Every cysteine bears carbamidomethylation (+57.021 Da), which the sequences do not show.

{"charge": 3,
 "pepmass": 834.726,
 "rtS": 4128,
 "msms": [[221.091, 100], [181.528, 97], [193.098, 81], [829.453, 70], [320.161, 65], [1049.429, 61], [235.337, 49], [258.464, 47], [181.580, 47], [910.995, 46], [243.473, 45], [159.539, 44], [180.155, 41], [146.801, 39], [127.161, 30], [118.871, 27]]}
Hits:
#1 GYVFGLENLISIM[Oxidation]EQMRDENQ, 60%
Precursor neutral mass: 2501.156 Da
Fragment matches:
ion	m/z
y8	1049.429
b2	221.091
b3	320.161
a2	193.098

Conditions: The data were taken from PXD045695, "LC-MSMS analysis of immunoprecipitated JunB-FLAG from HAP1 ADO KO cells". Sample source (organism): Homo sapiens. Sample conditions: strain: HAP1; material: cells; genotype: ADO knockout, transfected with JUNB-FLAG plasmid; health: chronic myelogenous leukemia derived cell line; treatment: non-targeting control siRNA; dose: 25 nM siRNA; medium: IMDM; extract: JUNB-FLAG immunoprecipitation (Flag-Trap), Arg-C digest. The instrument in this experiment was Orbitrap Eclipse; ions were fragmented by HCD.